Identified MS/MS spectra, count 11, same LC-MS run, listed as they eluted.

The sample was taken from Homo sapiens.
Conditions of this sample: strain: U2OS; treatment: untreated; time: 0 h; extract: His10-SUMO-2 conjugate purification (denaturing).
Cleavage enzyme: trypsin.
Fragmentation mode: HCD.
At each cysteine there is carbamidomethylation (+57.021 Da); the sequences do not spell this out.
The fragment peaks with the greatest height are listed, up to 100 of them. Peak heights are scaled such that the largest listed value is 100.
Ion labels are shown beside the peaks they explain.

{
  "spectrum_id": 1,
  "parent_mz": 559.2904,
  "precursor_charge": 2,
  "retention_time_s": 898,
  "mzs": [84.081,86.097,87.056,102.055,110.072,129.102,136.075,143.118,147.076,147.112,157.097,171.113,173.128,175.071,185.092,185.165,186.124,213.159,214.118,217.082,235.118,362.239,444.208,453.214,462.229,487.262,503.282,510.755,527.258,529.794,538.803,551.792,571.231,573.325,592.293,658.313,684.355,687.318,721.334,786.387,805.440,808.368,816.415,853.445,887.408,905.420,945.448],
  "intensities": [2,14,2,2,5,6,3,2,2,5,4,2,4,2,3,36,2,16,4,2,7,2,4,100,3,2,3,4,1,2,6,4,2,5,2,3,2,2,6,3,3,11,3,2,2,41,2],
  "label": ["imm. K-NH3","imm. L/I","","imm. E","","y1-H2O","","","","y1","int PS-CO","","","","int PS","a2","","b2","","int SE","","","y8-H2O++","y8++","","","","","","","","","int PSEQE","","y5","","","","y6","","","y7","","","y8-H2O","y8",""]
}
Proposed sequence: VLPSEQESTK
ID confidence: 99%
Mods: none | Theoretical neutral mass: 1116.5663 Da

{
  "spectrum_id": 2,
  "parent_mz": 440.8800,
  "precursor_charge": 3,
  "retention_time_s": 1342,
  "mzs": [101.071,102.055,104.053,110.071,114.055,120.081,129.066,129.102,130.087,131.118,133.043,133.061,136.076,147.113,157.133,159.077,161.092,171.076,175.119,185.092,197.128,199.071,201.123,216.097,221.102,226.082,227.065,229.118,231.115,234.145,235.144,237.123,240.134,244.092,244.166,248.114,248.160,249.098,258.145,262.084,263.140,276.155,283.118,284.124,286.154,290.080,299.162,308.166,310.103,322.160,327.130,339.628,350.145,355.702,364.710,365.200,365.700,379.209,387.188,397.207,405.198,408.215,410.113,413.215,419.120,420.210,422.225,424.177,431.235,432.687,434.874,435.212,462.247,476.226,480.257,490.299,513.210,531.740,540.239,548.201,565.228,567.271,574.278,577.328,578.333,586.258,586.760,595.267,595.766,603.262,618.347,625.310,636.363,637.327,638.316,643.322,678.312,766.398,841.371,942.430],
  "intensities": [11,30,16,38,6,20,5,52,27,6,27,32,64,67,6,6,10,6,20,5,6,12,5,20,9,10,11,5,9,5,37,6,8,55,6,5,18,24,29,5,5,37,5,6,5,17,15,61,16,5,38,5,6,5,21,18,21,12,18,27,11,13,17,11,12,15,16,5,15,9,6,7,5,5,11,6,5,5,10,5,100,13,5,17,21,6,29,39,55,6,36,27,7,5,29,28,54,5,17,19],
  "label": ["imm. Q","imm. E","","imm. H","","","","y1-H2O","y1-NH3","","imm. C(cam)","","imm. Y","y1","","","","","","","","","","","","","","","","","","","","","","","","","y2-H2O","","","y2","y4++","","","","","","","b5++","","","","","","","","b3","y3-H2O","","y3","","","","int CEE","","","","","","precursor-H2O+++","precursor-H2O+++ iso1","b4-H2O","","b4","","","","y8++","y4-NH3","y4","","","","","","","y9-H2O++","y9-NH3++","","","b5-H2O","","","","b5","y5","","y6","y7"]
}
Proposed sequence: LQHTYLCEEK
ID confidence: 99%
Mods: only the fixed ones | Theoretical neutral mass: 1319.6180 Da

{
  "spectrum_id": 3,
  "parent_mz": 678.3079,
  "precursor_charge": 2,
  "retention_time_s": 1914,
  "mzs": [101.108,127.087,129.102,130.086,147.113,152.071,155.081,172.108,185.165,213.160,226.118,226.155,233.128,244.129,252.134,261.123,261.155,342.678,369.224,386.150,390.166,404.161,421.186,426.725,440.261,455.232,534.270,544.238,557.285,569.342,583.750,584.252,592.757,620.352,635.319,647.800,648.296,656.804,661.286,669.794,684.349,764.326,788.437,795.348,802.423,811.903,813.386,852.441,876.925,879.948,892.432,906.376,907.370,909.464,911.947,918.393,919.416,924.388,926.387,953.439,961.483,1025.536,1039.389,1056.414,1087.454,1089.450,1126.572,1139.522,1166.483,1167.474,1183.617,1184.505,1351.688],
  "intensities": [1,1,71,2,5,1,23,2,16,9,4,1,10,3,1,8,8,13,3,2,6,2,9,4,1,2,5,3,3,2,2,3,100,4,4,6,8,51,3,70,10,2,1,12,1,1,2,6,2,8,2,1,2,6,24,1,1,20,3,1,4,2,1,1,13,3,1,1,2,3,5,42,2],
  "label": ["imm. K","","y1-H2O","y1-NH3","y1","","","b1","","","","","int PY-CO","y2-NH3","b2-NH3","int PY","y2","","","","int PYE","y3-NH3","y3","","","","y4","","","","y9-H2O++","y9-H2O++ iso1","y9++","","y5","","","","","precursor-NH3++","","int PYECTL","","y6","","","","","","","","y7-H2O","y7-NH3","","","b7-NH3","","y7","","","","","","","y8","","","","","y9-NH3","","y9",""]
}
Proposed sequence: [Carbamyl]-KPYECTLCNK
ID confidence: 99%
Mods: carbamylation on the N-terminus | Theoretical neutral mass: 1354.6010 Da

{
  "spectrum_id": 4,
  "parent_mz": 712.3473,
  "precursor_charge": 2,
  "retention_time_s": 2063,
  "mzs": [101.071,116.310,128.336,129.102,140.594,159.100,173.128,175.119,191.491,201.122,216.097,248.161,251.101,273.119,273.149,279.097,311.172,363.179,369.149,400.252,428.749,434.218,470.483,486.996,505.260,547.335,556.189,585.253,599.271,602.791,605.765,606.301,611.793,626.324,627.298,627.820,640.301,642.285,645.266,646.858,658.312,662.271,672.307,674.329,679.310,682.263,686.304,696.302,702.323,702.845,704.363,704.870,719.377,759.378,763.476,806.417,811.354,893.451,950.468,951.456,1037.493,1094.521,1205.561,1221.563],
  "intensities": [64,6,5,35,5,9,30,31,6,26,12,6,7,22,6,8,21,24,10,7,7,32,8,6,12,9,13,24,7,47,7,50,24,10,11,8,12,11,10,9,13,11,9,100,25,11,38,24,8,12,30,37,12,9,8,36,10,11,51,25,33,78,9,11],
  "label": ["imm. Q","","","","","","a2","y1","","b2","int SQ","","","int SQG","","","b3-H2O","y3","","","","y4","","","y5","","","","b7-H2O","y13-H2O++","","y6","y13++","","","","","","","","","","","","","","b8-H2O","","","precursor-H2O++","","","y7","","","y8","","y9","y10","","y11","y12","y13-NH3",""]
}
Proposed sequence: LSQGSGSSITAAGMR selected as M+1
ID confidence: 85%
Runners-up: LSQ[Deamidated]GSGSSITAAGMR (5%)
The extra dalton could be deamidation or an isotope peak.
Mods: none | Theoretical neutral mass: 1421.6933 Da

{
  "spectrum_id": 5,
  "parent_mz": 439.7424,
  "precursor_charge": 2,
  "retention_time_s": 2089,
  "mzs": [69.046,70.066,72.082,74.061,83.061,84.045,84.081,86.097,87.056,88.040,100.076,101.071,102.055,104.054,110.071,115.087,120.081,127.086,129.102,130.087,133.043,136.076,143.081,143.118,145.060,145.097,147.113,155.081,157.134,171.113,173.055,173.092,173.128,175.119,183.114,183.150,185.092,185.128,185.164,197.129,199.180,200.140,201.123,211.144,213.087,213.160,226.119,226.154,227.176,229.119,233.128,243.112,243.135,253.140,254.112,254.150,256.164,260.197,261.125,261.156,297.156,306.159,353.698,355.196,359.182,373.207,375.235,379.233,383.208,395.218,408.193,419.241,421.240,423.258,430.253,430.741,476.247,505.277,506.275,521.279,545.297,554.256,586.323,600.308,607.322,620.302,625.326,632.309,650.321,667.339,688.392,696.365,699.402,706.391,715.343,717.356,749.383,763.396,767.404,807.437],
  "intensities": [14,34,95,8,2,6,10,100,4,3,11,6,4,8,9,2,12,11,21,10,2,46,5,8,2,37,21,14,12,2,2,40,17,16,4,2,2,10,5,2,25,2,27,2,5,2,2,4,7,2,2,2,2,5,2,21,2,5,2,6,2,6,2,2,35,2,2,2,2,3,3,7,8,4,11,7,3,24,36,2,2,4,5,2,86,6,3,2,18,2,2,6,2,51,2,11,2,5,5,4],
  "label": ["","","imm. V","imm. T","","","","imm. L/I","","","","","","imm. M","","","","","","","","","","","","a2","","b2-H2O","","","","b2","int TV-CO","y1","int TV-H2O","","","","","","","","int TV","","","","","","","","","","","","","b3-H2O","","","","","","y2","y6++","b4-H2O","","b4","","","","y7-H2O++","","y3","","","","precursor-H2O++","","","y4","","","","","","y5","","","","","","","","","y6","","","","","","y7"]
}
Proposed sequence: ATVTSIMR
ID confidence: 99%
Mods: none | Theoretical neutral mass: 877.4691 Da

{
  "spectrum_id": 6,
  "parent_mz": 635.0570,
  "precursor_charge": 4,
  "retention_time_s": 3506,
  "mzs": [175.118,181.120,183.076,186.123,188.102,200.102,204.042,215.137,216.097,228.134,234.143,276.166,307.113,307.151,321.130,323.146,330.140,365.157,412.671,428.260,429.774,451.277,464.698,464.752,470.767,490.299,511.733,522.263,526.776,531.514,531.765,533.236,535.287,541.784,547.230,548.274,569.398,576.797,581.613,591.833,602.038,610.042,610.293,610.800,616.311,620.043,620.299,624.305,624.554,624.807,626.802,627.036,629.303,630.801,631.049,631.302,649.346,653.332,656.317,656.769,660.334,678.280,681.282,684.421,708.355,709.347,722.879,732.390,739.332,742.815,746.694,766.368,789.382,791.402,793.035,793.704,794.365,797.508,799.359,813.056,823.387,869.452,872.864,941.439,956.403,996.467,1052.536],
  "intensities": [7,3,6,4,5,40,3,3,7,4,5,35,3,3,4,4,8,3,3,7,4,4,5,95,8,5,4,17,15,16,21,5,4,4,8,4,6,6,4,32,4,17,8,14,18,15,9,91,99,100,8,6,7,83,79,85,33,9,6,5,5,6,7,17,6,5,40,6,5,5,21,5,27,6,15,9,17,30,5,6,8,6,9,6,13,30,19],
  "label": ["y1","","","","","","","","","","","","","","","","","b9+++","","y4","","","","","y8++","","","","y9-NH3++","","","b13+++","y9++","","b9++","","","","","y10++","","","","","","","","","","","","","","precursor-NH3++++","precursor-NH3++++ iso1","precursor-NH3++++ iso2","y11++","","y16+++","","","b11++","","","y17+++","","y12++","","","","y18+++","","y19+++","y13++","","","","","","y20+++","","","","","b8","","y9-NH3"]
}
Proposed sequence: [Carbamyl]-GAQDRPQCHFDIEINREPVGR
ID confidence: 99%
Mods: carbamylation on the N-terminus | Theoretical neutral mass: 2536.1990 Da

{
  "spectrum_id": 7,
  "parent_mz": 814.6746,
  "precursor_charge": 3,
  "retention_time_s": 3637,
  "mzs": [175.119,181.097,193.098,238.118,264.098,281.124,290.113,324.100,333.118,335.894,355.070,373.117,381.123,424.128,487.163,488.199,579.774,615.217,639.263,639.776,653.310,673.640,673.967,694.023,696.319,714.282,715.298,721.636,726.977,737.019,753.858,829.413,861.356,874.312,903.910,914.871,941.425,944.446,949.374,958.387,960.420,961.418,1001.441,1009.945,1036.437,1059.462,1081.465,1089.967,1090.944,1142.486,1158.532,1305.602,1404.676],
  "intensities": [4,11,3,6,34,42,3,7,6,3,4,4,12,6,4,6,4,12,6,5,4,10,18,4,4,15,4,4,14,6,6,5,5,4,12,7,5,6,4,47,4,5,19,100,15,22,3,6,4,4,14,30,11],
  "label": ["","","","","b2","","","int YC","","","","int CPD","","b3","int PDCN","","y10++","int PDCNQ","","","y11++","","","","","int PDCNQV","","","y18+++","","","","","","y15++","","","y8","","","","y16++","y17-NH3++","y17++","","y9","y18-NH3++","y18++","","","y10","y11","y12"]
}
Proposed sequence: [Carbamyl]-GYCPDCNQVFVDETSTQNHK
ID confidence: 90%
Mods: carbamylation on the N-terminus | Theoretical neutral mass: 2441.0012 Da

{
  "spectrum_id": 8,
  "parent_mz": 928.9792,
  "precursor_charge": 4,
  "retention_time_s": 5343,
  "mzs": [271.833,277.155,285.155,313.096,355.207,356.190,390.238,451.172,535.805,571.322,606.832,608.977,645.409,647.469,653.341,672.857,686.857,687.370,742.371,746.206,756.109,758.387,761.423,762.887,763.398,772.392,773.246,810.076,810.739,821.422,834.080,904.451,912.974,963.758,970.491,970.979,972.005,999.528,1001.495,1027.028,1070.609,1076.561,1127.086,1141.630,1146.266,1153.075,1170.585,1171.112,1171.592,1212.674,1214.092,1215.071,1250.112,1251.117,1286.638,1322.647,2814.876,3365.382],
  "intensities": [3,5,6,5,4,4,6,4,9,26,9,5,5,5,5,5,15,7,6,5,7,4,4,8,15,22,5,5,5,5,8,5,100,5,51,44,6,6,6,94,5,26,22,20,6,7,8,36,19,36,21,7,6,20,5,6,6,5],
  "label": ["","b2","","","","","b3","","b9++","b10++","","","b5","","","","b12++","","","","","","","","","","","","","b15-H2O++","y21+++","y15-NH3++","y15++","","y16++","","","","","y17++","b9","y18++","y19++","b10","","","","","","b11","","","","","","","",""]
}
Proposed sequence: LYLVRPEQAAACSTVLDPNVLVTCNRPEQEIR selected as M+1
ID confidence: 90%
Mods: only the fixed ones | Theoretical neutral mass: 3710.8872 Da

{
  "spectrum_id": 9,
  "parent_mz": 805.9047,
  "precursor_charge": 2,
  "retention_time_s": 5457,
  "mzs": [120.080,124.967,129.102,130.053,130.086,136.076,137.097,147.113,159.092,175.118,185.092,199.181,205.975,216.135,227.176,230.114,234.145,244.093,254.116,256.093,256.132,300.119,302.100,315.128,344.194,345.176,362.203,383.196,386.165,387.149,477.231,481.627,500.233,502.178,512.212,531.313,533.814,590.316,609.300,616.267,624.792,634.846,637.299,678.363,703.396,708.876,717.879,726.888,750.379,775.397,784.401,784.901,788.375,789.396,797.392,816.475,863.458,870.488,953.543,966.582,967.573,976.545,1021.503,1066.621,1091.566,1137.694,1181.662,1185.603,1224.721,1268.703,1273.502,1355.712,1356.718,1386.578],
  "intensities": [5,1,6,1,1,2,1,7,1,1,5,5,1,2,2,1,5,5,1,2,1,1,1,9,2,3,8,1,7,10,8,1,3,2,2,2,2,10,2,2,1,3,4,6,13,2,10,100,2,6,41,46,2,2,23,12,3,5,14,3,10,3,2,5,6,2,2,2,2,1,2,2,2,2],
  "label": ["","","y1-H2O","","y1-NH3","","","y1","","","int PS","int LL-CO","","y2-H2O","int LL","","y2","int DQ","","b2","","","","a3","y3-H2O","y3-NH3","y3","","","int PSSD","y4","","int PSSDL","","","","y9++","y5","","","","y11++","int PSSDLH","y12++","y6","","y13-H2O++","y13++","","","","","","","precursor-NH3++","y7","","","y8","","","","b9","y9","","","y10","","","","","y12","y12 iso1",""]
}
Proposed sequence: [Carbamyl]-DPSSDLHLLLDQSK
ID confidence: 99%
Mods: carbamylation on the N-terminus | Theoretical neutral mass: 1609.7948 Da

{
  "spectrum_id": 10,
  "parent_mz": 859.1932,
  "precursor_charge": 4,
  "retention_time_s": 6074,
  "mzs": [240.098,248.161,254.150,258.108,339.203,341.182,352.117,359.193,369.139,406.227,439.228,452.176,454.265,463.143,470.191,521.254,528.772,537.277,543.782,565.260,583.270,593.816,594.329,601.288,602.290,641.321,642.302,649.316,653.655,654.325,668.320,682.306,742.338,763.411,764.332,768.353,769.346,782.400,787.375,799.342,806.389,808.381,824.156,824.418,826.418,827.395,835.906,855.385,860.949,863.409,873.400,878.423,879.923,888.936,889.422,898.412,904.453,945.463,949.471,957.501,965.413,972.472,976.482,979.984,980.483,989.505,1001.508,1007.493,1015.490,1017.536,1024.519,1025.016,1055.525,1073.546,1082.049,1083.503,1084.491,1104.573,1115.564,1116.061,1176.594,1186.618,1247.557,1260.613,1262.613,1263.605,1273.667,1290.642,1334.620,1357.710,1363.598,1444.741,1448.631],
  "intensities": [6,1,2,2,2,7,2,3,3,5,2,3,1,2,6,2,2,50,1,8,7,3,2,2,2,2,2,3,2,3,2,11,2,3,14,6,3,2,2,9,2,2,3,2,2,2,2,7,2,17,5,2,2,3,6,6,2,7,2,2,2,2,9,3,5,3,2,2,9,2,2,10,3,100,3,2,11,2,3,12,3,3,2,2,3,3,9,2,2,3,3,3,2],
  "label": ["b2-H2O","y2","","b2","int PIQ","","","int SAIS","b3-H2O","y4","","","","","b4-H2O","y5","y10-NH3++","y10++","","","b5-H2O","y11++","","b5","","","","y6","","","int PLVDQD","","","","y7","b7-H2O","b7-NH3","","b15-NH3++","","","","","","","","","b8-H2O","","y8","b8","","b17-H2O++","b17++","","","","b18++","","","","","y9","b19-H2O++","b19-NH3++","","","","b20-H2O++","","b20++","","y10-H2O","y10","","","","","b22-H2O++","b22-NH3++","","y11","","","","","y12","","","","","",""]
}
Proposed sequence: EQETINASPIQQGGHSVISAISLPLVDQDGTTK
ID confidence: 99%
Mods: none | Theoretical neutral mass: 3432.7373 Da

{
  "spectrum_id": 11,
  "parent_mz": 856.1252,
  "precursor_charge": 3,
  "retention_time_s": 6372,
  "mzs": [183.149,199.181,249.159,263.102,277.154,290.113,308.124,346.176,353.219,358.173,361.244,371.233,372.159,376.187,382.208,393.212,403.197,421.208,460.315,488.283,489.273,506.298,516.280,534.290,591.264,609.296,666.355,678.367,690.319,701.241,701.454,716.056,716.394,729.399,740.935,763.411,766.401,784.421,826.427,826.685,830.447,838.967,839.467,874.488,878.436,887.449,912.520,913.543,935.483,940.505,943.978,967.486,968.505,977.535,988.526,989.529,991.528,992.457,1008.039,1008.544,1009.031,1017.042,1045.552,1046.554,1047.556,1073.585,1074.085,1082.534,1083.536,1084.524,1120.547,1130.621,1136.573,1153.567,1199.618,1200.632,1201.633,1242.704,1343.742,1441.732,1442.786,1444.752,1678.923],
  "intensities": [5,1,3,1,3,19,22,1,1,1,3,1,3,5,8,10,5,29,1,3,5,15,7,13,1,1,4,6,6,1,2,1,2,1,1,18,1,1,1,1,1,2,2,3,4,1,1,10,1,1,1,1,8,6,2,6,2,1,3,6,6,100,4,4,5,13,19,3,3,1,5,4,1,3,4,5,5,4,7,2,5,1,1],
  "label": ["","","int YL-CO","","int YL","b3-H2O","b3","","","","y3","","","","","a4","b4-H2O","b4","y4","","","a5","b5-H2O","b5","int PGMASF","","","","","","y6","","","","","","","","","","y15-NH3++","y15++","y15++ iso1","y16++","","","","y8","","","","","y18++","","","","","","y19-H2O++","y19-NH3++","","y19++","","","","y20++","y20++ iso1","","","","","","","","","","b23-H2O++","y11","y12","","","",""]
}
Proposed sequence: GSYLLPGMASFVTSNKPDLQVTIK
ID confidence: 99%
Mods: none | Theoretical neutral mass: 2565.3513 Da